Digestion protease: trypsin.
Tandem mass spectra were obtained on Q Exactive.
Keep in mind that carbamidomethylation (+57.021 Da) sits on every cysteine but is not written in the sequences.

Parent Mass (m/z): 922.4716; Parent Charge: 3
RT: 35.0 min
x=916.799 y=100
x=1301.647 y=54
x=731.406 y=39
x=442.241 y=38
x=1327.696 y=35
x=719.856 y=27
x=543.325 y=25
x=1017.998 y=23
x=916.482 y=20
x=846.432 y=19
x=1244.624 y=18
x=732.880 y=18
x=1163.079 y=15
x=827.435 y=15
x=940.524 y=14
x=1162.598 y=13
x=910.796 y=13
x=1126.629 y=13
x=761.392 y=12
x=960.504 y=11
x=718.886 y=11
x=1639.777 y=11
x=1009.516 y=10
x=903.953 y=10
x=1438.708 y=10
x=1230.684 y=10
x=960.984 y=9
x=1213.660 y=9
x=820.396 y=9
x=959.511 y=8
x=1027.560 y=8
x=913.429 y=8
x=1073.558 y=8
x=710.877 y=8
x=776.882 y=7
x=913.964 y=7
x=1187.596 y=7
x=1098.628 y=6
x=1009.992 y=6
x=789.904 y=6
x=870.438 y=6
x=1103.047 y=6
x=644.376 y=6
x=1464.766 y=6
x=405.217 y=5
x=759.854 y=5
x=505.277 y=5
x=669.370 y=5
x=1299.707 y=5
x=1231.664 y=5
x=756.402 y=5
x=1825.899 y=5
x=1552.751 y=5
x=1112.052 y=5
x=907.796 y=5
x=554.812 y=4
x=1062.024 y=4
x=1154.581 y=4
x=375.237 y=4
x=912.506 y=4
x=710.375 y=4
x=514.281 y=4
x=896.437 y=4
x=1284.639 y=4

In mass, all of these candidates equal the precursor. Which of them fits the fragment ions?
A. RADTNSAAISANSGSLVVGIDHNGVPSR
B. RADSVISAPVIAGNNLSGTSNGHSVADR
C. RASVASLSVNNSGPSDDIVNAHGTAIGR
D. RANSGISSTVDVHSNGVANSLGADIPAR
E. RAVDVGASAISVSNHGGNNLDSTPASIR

RAVDVGASAISVSNHGGNNLDSTPASIR, choice E. Matched ions (b and y): 1 for A, 0 for B, 1 for C, 2 for D and 37 for E.

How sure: very strong, 99%
Interpreted peaks:
375.237,y3
543.325,y5
644.376,y6
731.406,y7
846.432,y8
959.511,y9
1073.558,y10
1187.596,y11
1244.624,y12
1301.647,y13
1438.708,y14
719.856,y14++
1552.751,y15
776.882,y15++
1639.777,y16
820.396,y16++
1825.899,y18
913.429,y18++
1162.598,y24++
870.438,y27+++
442.241,b4
669.370,b7
756.402,b8
827.435,b9
940.524,b10
1027.560,b11
514.281,b11++
1126.629,b12
1213.660,b13
1327.696,b14
1464.766,b15
732.880,b15++
761.392,b16++
789.904,b17++
903.953,b19++
960.504,b20++
1017.998,b21++
1112.052,b23++
1284.639,y13-NH3
960.984,y19-H2O++
405.217,b9-H2O++
505.277,b11-H2O++
554.812,b12-H2O++
1103.047,b23-H2O++
1098.628,a12
1299.707,a14
916.482,parent-H2O+++
916.799,parent-NH3+++